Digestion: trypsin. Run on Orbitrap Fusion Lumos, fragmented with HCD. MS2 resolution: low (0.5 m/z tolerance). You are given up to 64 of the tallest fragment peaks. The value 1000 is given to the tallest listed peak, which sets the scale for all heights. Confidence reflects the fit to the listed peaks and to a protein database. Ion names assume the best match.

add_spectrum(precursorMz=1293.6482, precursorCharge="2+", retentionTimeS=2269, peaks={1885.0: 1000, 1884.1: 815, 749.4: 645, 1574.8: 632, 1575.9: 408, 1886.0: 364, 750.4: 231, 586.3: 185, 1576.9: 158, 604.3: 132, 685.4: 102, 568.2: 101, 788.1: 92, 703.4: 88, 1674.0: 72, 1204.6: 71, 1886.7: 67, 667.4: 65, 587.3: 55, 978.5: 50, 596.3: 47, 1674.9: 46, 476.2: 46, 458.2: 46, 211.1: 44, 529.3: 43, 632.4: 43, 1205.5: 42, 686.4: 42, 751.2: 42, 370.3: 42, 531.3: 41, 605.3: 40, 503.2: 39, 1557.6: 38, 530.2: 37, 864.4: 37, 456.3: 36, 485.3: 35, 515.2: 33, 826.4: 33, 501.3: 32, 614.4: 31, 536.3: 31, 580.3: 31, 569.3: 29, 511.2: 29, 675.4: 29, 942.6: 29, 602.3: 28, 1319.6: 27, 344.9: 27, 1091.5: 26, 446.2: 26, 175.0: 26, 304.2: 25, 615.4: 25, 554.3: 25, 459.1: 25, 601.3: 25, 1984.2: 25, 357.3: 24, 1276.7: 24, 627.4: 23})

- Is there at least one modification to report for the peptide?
  Modifications to report: none.

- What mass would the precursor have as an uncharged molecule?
  Multiplying (m/z − 1.00728) by 2 gives a neutral mass of 2585.282 Da.

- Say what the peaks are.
  1885.0 y17 isotope, 1884.1 y17, 749.4 y6, 1574.8 y14, 1575.9 y14 isotope, 750.4 y6 isotope, 586.3 b7-H2O, 604.3 b7, 685.4 b8-H2O, 788.1 y14(2+), 703.4 b8, 1674.0 y15, 1204.6 y10, 978.5 y8, 1674.9 y15 isotope, 476.2 b5, 458.2 b5-H2O, 529.3 b6-H2O, 1205.5 y10 isotope, 605.3 b7 isotope, 864.4 y7, 675.4 a8, 942.6 y17(2+), 1319.6 y11, 1091.5 y9

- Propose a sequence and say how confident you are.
  TTMAAAGVPIVPGTDIINDPNEAYR, 0.99

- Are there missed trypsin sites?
  None.

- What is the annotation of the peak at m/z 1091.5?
  The peak at m/z 1091.5 is assigned to y9, which represents the last 9 residues (INDPNEAYR), charge 1+.

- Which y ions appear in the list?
  y6, y7, y8, y9, y10, y11, y14, y15 and y17.

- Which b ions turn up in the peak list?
  b5, b7 and b8.